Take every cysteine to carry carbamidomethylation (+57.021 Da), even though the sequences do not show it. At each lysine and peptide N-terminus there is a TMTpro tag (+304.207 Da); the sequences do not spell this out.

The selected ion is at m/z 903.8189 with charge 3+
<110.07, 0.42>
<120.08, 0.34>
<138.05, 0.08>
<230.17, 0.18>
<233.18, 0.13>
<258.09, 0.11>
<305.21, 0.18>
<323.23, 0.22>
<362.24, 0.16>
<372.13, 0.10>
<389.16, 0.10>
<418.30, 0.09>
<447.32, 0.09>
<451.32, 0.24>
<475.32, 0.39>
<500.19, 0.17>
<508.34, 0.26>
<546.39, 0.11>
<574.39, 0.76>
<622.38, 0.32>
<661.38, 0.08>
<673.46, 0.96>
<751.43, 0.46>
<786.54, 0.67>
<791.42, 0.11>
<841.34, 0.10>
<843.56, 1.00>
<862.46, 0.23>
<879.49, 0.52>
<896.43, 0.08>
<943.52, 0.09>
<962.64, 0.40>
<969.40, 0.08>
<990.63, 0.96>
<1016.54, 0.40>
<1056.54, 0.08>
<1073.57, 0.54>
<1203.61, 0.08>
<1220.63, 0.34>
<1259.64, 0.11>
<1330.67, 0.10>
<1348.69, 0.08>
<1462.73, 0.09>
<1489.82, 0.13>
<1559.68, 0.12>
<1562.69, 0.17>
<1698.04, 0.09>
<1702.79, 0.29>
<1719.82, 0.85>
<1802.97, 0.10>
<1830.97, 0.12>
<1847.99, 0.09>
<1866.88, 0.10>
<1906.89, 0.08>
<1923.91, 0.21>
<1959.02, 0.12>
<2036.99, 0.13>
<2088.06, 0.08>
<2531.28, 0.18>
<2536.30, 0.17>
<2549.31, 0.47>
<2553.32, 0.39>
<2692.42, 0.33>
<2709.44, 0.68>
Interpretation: GLVVLGFPCNQFGHQENGK
Certainty: secure
Alternatives: -
Modifications: only the fixed ones | Elemental formula: C109[13C]14H191N29[15N]4O33S | Calculated monoisotopic mass: 2708.4354 Da | Error: -0.2 ppm | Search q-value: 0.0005 | Species: Rattus norvegicus | Observed mass: 2708.435 Da | Order not shown by the fragments: P8-C9
Marked peaks: 110.07 [H immonium], 120.08 [F immonium], 258.09 [internal-PC], 305.21 [tag ion], 362.24 [b1], 372.13 [internal-PCN], 447.32 [a2], 451.32 [y1], 475.32 [b2], 500.19 [internal-PCNQ], 508.34 [y2], 546.39 [a3], 574.39 [b3], 622.38 [y3], 673.46 [b4], 751.43 [y4], 786.54 [b5], 843.56 [b6], 862.46 [y5-NH3], 879.49 [y5], 962.64 [a7], 990.63 [b7], 1016.54 [y6], 1056.54 [y7-NH3], 1073.57 [y7], 1203.61 [y8-NH3], 1220.63 [y8], 1330.67 [y9-H2O], 1348.69 [y9], 1462.73 [y10], 1489.82 [b11], 1702.79 [y12-NH3], 1719.82 [y12], 1802.97 [a14], 1830.97 [b14], 1866.88 [y13], 1906.89 [y14-NH3], 1923.91 [y14], 1959.02 [b15], 2036.99 [y15], 2088.06 [b16], 2709.44 [parent]

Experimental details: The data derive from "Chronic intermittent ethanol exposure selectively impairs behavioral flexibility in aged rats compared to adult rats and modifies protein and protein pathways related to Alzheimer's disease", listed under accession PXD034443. Derived from Rattus norvegicus. Conditions of this sample: material: hippocampus; time: aged (70 weeks old at start); tmt mix: ethanol gavage and water gavage rats; fraction: 19. The digestion used trypsin. Source instrument: Q Exactive HF.